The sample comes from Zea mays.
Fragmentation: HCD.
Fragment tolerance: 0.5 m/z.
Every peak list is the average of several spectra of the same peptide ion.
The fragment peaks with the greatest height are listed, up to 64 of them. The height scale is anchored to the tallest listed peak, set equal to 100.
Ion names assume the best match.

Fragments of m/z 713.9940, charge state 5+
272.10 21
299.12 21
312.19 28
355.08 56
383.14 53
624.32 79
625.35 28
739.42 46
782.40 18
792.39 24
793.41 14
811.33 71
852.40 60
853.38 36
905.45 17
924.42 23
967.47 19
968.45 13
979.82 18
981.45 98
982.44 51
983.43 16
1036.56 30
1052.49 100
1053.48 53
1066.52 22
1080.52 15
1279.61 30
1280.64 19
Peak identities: y2 312.19; y3 383.14; y7 853.38; y8 982.44; y9 1053.48; y11 1280.64; y22+++ 811.33; y27+++ 981.45; b3 272.10; b7 624.32; b8 739.42; b11 1036.56; b9-H2O 792.39; b10-H2O 905.45; a9 782.40; b9-H2O isotope 793.41; y8 isotope 983.43
Assignment: LTGLAPADAILVASSILHMLNLANLAEEVQ(deam)IAHR
Confidence in the match: 0.35
Also possible: LTGLAPADAILVASSILHMLNLAN(deam)LAEEVQIAHR (prob. 0.25); LTGLAPADAILVASSILHMLN(deam)LANLAEEVQIAHR (prob. 0.25)
Positional isomers that this scan does not fully resolve.
Protein's organism: Zea mays